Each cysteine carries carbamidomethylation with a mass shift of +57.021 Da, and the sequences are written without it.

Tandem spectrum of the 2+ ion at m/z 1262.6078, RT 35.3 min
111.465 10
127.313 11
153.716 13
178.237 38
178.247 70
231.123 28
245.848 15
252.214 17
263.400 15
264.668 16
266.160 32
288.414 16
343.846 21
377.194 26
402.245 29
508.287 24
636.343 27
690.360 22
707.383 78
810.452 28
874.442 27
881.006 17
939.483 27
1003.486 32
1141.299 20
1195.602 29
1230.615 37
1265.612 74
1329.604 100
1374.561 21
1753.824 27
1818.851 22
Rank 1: KHEIQAPIYDPNDEPLM[+15.9949]DNIR
Est. probability: 0.90
Molecular formula: C109H170N30O37S
Monoisotopic mass: 2523.2064 Da
Precursor mass error: -2.1 ppm
Precursor neutral mass: 2523.201 Da
Peak assignments:
* 266.16 = b2
* 377.19 = b3-H2O
* 402.25 = y3
* 508.29 = b4
* 636.34 = b5
* 690.36 = b6-NH3
* 707.38 = b6
* 874.44 = y7
* 939.48 = y8-CH4SO
* 1003.49 = y8
* 1195.60 = b10
* 1230.62 = precursor-CH4SO++
* 1265.61 = y11-CH4SO
* 1329.60 = y11
* 1753.82 = y15-CH4SO

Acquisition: Sample origin: Prevotella intermedia ATCC 25611 = DSM 20706. Sample details: strain: ATCC 25611; medium: brain-heart infusion and tryptic soy broth with hemin, vitamin K and cysteine; time: 24 h growth. Proteins were cut into peptides with trypsin. How were the spectra acquired? On Orbitrap Fusion Lumos, using HCD.